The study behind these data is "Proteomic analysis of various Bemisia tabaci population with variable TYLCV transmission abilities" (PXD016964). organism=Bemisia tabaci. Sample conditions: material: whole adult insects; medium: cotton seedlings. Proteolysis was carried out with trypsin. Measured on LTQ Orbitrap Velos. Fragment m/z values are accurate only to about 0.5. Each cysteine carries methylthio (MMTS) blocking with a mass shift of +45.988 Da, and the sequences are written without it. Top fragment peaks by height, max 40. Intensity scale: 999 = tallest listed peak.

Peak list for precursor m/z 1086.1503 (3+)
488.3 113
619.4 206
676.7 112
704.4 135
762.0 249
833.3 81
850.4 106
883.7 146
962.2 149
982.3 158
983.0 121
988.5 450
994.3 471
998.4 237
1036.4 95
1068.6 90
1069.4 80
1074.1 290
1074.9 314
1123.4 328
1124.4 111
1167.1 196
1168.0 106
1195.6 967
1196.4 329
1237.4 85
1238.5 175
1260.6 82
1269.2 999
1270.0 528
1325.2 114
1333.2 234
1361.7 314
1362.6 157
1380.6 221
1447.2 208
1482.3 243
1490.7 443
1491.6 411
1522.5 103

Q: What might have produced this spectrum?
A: YLSGNGQFGSSYTQEDGIDFKEETDAAGNR
Certainty: near certain
Alternatives: none

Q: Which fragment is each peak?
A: y5 = 488.3, y11²⁺ = 619.4, y7 = 704.4, y14²⁺ = 762.0, y8 = 833.3, b8-NH3 = 850.4, y9 = 962.2, y28³⁺ = 994.3, y18²⁺ = 998.4, b20-H2O²⁺ = 1074.9, y20²⁺ = 1123.4, y21²⁺ = 1167.1, y22²⁺ = 1195.6, y11 = 1237.4, y23²⁺ = 1269.2, y24²⁺ = 1333.2, y25²⁺ = 1361.7, y27²⁺ or b27-H2O²⁺ = 1447.2, b14 or y28²⁺ = 1490.7, y14 = 1522.5

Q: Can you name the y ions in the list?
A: y5, y7, y8, y9, y11, y14, y18, y20, y21, y22, y23, y24, y25 and y28.

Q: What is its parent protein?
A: Cuticular protein (BEMITA_LOCUS6407, A0A9P0AA64), residues 36 to 65.